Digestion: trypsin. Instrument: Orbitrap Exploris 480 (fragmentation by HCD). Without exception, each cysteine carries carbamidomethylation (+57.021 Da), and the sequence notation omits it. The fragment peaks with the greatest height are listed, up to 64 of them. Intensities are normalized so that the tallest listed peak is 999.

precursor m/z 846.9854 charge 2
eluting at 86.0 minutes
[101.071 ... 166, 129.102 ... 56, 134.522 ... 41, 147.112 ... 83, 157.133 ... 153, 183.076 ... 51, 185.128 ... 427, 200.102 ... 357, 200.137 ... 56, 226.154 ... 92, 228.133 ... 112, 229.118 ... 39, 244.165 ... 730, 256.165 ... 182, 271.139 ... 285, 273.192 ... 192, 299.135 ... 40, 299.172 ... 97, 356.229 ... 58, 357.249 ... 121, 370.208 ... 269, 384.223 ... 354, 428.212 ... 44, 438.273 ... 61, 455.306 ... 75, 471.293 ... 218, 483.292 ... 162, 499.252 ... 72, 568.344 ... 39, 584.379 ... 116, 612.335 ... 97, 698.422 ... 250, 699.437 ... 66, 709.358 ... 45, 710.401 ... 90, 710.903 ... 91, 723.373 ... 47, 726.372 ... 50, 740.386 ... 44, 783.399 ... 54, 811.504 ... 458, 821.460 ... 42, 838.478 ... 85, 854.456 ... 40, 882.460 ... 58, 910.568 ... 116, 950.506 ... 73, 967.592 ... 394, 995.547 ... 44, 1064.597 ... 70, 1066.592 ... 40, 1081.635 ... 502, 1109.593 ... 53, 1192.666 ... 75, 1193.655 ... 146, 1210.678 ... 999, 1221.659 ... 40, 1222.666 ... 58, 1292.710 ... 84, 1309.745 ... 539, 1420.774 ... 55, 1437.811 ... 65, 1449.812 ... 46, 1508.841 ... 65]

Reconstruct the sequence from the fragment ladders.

In neutral form, the 2+ precursor at m/z 846.9854 has a mass of 1691.956 Da.

y ions, from the C-terminus, starting at water plus a proton (19.018):
y1 147.112: +128.094 = K
y2 244.165: +97.053 = P
y3 357.249: +113.084 = L/I
y4 471.293: +114.044 = N
y5 584.379: +113.086 = L/I
y6 698.422: +114.043 = N
y7 811.504: +113.082 = L/I
y8 910.568: +99.064 = V
y9 967.592: +57.024 = G
y10 1081.635: +114.043 = N
y11 1210.678: +129.043 = E
y12 1309.745: +99.067 = V
y13 1437.811: +128.066 = Q
y14 1508.841: +71.030 = A
From the end of the y ladder to the whole peptide (MH+): 184.12 = a gap (could be A + L/I, in either order)

b series from the N-terminal end, starting value H+ (1.007):
b2 185.128: +184.121 = a gap (could be A + L/I, in either order)
b3 256.165: +71.037 = A
b4 384.223: +128.058 = Q
b5 483.292: +99.069 = V
b6 612.335: +129.043 = E
b7 726.372: +114.037 = N
b8 783.399: +57.027 = G
b9 882.460: +99.061 = V
b10 995.547: +113.087 = L/I
b11 1109.593: +114.046 = N
b12 1222.666: +113.073 = L/I
b14 1449.812: +227.146 = a gap (could be A + R, or K + V, or L/I + N, or Q + V, in either order)
Remaining mass between the last b ion and MH+ - H2O: 225.14 = a gap (could be K + P, in either order)

Reading, N- to C-terminus: <184.121>AQVENGVLNLNLPK (unresolved stretches are given as masses). L = Leu or Ile.

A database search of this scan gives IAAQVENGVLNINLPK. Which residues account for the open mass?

Gap 184.121 -> IA (184.121)
The whole peptide comes to 1691.957 Da, against 1691.956 measured.

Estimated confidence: high, 99%
Peak assignments: 101.071 imm(Q), 129.102 y1-H2O, 147.112 y1, 157.133 a2, 185.128 b2, 200.102 internal AQ, 200.137 internal QV-CO, 226.154 y2-H2O, 228.133 internal QV, 229.118 internal VE, 244.165 y2, 256.165 b3, 271.139 internal AAQ, 299.172 internal AQV, 356.229 a4, 357.249 y3, 370.208 internal AAQV, 384.223 b4, 428.212 internal AQVE, 438.273 internal INLP, 471.293 y4, 483.292 b5, 584.379 y5, 612.335 b6, 698.422 y6, 709.358 b7-NH3, 710.401 y13-H2O²⁺, 710.903 y13-H2O²⁺ 13C, 726.372 b7, 783.399 b8, 811.504 y7, 838.478 precursor-NH3²⁺, 882.460 b9, 910.568 y8, 967.592 y9, 995.547 b10, 1064.597 y10-NH3, 1081.635 y10, 1109.593 b11, 1192.666 y11-H2O, 1193.655 y11-NH3, 1210.678 y11, 1222.666 b12, 1292.710 y12-NH3, 1309.745 y12, 1420.774 y13-NH3, 1437.811 y13, 1449.812 b14, 1508.841 y14